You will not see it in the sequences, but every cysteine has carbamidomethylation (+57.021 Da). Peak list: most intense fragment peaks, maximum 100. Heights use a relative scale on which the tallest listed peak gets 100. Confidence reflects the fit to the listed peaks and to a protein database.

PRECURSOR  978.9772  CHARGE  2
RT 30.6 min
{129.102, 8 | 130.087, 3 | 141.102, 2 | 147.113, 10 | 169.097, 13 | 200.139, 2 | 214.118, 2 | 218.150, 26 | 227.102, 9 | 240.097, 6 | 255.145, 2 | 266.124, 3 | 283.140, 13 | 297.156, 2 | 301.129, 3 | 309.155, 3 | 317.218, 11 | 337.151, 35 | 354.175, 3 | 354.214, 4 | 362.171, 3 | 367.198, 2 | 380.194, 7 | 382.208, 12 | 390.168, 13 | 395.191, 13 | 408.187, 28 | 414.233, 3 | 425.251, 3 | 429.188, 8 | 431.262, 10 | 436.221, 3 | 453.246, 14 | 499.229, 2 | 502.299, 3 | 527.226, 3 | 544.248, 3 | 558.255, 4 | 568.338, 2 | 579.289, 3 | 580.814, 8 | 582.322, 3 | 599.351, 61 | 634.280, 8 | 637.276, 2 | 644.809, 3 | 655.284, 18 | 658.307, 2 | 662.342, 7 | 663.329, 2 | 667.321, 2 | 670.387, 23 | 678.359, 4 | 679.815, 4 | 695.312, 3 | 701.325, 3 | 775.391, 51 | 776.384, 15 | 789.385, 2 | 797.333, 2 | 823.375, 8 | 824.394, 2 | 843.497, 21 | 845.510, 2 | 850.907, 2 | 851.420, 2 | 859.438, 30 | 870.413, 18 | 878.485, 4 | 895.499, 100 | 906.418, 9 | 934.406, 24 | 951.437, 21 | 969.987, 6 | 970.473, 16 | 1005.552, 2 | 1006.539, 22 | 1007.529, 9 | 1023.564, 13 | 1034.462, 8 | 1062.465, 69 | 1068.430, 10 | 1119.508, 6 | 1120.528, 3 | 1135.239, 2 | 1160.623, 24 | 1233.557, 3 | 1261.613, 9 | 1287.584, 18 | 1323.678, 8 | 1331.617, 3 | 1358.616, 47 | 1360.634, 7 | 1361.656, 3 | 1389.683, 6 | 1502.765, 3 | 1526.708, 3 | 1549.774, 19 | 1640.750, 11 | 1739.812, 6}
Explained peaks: 147.113 [y(1)], 218.150 [y(2)], 317.218 [y(3)], 431.262 [y(4)], 502.299 [y(5)], 599.351 [y(6)], 670.387 [y(7)], 895.499 [y(9)], 1023.564 [y(10)], 1160.623 [y(11)], 580.814 [y(11)++], 1323.678 [y(12)], 662.342 [y(12)++], 1549.774 [y(14)], 775.391 [y(14)++], 859.438 [y(16)++], 240.097 [b(2)], 337.151 [b(3)], 408.187 [b(4)], 634.280 [b(6)], 934.406 [b(8)], 1062.465 [b(9)], 1287.584 [b(11)], 1358.616 [b(12)], 679.815 [b(12)++], 1526.708 [b(14)], 1640.750 [b(15)], 1739.812 [b(16)], 870.413 [b(16)++], 129.102 [y(1)-H2O], 130.087 [y(1)-NH3], 200.139 [y(2)-H2O], 414.233 [y(4)-NH3], 582.322 [y(6)-NH3], 878.485 [y(9)-NH3], 1006.539 [y(10)-NH3], 309.155 [a(3)], 380.194 [a(4)], 969.987 [precursor-H2O++], 970.473 [precursor-NH3++], 141.102 [PA-CO internal], 169.097 [PA internal], 214.118 [NV internal], 227.102 [PE internal], 266.124 [HQ internal], 283.140 [PAN internal], 297.156 [QPA internal], 301.129 [YH internal], 354.175 [QPQ internal], 382.208 [PANV internal], 390.168 [PEY internal], 395.191 [PAPE internal], 429.188 [YHQ internal], 453.246 [PANVA internal], 527.226 [PEYH internal], 558.255 [PAPEY internal], 579.289 [PQAPAN internal], 655.284 [PEYHQ internal], 695.312 [PAPEYH internal]
Call: (-17.03)-QQPAPEYHQPQAPANVAK
Estimated confidence: 99%
Other possibilities: none
PTMs: cyclisation to pyroglutamate on the N-terminus; Molecular formula: C87H129N25O27; Error: -4.7 ppm; Explained intensity: 82%; Cleavages seen: 14 of 17; From protein: Lysyl oxidase homolog 2 (LOXL2, Q9Y4K0); Position in protein: 38-55; Organism: Homo sapiens

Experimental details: Material from Homo sapiens was analysed. Spectra were acquired by HCD fragmentation.